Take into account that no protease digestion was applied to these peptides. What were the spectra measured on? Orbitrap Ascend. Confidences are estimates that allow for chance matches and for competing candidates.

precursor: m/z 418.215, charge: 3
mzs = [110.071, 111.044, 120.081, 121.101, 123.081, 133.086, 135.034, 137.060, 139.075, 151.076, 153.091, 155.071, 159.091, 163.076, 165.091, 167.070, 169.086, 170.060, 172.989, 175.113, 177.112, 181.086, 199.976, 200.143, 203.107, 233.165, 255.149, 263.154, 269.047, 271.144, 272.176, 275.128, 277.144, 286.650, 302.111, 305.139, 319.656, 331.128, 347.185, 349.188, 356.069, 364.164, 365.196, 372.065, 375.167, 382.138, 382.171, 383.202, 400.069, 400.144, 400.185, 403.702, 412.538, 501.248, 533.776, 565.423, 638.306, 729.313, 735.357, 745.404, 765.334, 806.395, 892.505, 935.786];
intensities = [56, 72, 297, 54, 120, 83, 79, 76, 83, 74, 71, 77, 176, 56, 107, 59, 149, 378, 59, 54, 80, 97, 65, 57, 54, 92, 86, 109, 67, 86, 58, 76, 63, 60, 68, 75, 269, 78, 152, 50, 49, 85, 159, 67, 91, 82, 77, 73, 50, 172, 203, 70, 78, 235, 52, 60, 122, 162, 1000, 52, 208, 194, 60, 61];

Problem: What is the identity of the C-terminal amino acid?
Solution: That is tyrosine (Y).

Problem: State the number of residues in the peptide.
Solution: Its length is 9 residues.

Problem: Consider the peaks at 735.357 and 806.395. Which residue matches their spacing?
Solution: The match is alanine (A): gap 71.038, residue mass 71.037.

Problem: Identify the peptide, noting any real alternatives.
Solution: WLFAPHYRY 0.99

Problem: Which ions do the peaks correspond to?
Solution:
* 501.248 = y3 +YRY
* 638.306 = y4 +H
* 319.656 = y4++
* 735.357 = y5 +P
* 806.395 = y6 +A
* 403.702 = y6++
* 533.776 = y8++ +LF
* 272.176 = a2
* 412.538 = parent-NH3+++
* 110.071 = imm H
* 120.081 = imm F
* 159.091 = imm W